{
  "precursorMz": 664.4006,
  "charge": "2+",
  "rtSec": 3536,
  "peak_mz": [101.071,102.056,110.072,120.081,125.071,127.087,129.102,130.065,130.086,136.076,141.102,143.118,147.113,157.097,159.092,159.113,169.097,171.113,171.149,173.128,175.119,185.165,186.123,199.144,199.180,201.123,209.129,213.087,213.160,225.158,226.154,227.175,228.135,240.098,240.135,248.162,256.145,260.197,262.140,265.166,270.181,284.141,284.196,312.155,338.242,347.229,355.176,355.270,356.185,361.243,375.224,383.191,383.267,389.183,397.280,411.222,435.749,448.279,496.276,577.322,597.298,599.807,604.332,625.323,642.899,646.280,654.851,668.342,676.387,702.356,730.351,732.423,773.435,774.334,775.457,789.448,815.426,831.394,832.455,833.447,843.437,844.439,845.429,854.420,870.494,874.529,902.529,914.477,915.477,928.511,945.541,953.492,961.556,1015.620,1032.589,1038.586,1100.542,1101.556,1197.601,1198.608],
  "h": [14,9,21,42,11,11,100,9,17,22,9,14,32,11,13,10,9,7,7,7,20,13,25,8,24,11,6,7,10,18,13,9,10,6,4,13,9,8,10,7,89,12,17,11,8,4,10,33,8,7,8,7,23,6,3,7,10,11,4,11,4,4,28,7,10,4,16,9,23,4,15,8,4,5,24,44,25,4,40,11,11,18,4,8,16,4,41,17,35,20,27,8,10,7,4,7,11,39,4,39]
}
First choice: VGLIIGK[+43.0058]GGETIK - 90%
Modified residues: carbamylation on K7
Precursor mass error: -0.3 ppm
Explained intensity: 32%
Backbone bonds with an ion: 8 of 12
Order not fixed by the main ion series: V1-G2, G6-K7, G8-E10
Explained peaks:
129.102,a(2)
270.181,b(3)
832.455,y(8)
355.270,a(4)
147.113,y(1)
604.332,y(6)
945.541,y(9)
815.426,y(8)-NH3
383.267,b(4)
928.511,y(9)-NH3
130.086,y(1)-NH3
284.196,internal-GLI
157.097,b(2)
102.056,immonium E
260.197,y(2)
361.243,y(3)
397.280,internal-GLII

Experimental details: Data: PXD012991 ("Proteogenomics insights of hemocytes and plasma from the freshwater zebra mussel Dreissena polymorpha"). The specimen is from Dreissena polymorpha. Proteins were proteolysed with trypsin. These spectra were measured on Q Exactive.